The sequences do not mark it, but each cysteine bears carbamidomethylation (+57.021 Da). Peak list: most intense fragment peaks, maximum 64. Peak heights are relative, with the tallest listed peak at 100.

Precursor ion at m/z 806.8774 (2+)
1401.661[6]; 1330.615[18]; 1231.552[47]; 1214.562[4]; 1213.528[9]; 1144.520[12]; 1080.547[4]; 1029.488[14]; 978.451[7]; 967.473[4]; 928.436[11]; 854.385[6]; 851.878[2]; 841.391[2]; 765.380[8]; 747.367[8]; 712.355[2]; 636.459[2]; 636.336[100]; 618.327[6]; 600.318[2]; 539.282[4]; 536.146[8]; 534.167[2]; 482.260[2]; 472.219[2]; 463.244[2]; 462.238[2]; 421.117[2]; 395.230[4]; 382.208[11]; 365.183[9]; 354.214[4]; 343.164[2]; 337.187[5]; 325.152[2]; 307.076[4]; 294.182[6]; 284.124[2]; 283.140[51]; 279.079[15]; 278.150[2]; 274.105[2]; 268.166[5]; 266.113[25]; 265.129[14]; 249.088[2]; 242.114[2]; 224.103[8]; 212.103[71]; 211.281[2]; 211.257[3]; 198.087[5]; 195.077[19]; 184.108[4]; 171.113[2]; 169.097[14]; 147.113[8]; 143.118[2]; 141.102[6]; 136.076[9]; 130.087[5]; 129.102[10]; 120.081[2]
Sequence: NPAVSDTYEPGSTFK 99%
Molecular formula: C71H105N17O26
Mass error: -0.9 ppm
Explained intensity: 85%
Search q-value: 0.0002
Neutral mass: 1611.740 Da
Stretches of unproven order: N1-P2
Fragment assignments:
1401.661[6] <y13>; 1330.615[18] <y12>; 1231.552[47] <y11>; 1214.562[4] <?>; 1213.528[9] <y11-H2O>; 1144.520[12] <y10>; 1080.547[4] <?>; 1029.488[14] <y9>; 978.451[7] <?>; 967.473[4] <?>; 928.436[11] <y8>; 854.385[6] <?>; 851.878[2] <?>; 841.391[2] <?>; 765.380[8] <y7>; 747.367[8] <y7-H2O>; 712.355[2] <?>; 636.459[2] <?>; 636.336[100] <y6>; 618.327[6] <y6-H2O>; 600.318[2] <?>; 539.282[4] <y5>; 536.146[8] <?>; 534.167[2] <?>; 482.260[2] <y4>; 472.219[2] <?>; 463.244[2] <?>; 462.238[2] <?>; 421.117[2] <?>; 395.230[4] <y3>; 382.208[11] <b4>; 365.183[9] <b4-NH3>; 354.214[4] <a4>; 343.164[2] <int(PGST)>; 337.187[5] <?>; 325.152[2] <?>; 307.076[4] <?>; 294.182[6] <y2>; 284.124[2] <int(EPG)>; 283.140[51] <b3>; 279.079[15] <?>; 278.150[2] <?>; 274.105[2] <?>; 268.166[5] <int(PAV)>; 266.113[25] <b3-NH3>; 265.129[14] <b3-H2O>; 249.088[2] <?>; 242.114[2] <int(PGS)>; 224.103[8] <int(PGS-H2O)>; 212.103[71] <b2>; 211.281[2] <?>; 211.257[3] <?>; 198.087[5] <?>; 195.077[19] <b2-NH3>; 184.108[4] <a2>; 171.113[2] <int(AV)>; 169.097[14] <int(PA)>; 147.113[8] <y1>; 143.118[2] <int(AV-CO)>; 141.102[6] <int(PA-CO)>; 136.076[9] <immonium Y>; 130.087[5] <y1-NH3>; 129.102[10] <y1-H2O>; 120.081[2] <immonium F>

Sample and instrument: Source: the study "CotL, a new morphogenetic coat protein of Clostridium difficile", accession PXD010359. Sample: Clostridioides difficile 630. Experimental condition: strain: 630; material: spores; extract: total spore proteins, urea 8 M. Proteolysis: trypsin. Fragmentation was carried out by HCD, with Q Exactive HF as the instrument.